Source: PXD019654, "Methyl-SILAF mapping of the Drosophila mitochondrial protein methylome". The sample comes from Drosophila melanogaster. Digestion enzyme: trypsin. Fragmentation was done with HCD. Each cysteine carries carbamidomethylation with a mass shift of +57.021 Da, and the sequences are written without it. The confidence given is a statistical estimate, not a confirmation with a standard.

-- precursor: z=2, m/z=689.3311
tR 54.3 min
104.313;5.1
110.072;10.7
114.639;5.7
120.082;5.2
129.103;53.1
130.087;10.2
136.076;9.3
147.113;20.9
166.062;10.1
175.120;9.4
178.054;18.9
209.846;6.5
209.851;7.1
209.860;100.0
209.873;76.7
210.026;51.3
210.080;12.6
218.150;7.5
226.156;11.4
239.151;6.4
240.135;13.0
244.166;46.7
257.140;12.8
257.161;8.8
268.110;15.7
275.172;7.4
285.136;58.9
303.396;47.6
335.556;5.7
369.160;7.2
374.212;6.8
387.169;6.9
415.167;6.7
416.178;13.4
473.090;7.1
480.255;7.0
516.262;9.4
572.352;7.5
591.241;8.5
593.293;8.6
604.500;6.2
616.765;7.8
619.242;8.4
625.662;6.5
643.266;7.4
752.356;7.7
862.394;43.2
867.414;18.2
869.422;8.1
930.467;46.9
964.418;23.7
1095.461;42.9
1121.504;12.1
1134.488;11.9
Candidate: KQCVPGDEGYPK (0.90)
Modifications: only the fixed ones
Mass error: +5.9 ppm
Matched intensity: 28%
Bond coverage: 5 of 11
From protein: GM23292p (ND-B17, Q9V3W2)
Observed mass: 1376.648 Da
Order not shown by the fragments: K1-Q2, C3-V4, P5-D7, E8-Y10
Fragment ions: 147.113 is y1 | 244.166 is y2 | 593.293 is y5 | 862.394 is y8 | 1121.504 is y10 | 257.161 is b2 | 516.262 is b4 | 1134.488 is b10 | 129.103 is y1-H2O | 130.087 is y1-NH3 | 226.156 is y2-H2O | 616.765 is y11-NH3 2+ | 239.151 is b2-H2O | 240.135 is b2-NH3 | 619.242 is internal PGDEGY | 136.076 is imm. Y